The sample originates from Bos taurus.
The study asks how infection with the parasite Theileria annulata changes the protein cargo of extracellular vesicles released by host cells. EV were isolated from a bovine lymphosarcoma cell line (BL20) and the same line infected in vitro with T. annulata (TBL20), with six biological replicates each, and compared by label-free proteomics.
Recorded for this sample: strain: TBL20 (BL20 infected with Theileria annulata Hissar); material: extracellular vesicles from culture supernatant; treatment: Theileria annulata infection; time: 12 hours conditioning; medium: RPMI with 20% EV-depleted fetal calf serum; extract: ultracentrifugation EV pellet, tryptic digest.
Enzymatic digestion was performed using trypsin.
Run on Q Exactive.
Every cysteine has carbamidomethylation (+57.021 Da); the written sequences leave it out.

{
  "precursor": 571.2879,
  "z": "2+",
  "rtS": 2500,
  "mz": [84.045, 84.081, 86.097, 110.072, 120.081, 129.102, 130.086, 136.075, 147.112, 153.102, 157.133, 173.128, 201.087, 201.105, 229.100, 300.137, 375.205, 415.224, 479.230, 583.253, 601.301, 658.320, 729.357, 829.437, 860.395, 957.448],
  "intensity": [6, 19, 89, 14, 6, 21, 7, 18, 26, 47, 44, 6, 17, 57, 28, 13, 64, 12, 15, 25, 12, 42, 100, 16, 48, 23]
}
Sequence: ALPMAGPEPMK
Confidence in the match: very high
Modifications: none
Error: -5.2 ppm
Bonds covered: 7 of 10
Residues the ladder does not order: A1-L2, P7-E8, P9-M10
Peak labels: imm. E-H2O (84.045) | imm. K-NH3 (84.081) | imm. L/I (86.097) | y1-H2O+ (129.102) | y1-NH3+ (130.086) | y1+ (147.112) | a2+ (157.133) | internal PM-CO (201.105) | internal PM (229.100) | internal PMA (300.137) | y3+ (375.205) | y9++ (479.230) | internal PMAGPE (583.253) | y5+ (601.301) | y6+ (658.320) | y7+ (729.357) | y8+ (860.395) | y9+ (957.448)